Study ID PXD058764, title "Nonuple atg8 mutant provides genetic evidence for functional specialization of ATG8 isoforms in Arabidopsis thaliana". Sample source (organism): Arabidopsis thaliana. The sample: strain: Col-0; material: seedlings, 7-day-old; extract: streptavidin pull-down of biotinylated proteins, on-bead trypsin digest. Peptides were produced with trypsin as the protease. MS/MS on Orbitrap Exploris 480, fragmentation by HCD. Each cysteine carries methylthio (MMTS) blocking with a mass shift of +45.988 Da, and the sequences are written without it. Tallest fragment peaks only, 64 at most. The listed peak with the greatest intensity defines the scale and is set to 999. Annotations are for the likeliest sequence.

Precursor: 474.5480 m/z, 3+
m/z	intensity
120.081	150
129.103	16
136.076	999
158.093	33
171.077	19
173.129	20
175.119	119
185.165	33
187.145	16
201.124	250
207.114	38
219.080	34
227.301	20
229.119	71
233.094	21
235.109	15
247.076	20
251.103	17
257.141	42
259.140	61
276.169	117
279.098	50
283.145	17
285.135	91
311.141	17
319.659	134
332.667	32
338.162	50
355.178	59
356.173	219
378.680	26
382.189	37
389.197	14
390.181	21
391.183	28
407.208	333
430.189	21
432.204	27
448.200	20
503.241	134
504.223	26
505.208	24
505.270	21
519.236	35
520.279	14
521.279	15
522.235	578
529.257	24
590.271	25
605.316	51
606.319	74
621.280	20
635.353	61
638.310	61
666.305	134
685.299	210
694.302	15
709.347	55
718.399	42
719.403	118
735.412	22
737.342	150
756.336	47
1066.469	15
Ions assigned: 175.119: y1 +R, 276.169: y2 +T, 407.208: y3 +M, 522.235: y4 +D, 685.299: y5 +Y, 756.336: y6 +A, 1066.469: y8 +FY, 356.173: b3 +AFH, 503.241: b4 +F, 666.305: b5 +Y, 737.342: b6 +A, 158.093: y1-NH3, 259.140: y2-NH3, 389.197: y3-H2O, 390.181: y3-NH3, 504.223: y4-H2O, 505.208: y4-NH3, 338.162: b3-H2O, 638.310: a5, 709.347: a6, 207.114: internal YA-CO, 219.080: internal DM-CO, 233.094: internal MT, 235.109: internal YA, 247.076: internal DM, 251.103: internal YD-CO, 257.141: internal FH-CO, 279.098: internal YD, 283.145: internal FY-CO, 285.135: internal FH, 311.141: internal FY, 432.204: internal FHF, 448.200: internal HFY, 519.236: internal HFYA, 120.081: Imm-F, 136.076: Imm-Y
Leading candidate: AFHFYAYDMTR, 99%
PTMs: none; Chemical formula: C67H88N16O17S; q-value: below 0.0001; Taxon: Arabidopsis thaliana; Precursor neutral mass: 1420.622 Da; Cleavage: one end was not made by the enzyme; Order taken from the database: A1-H3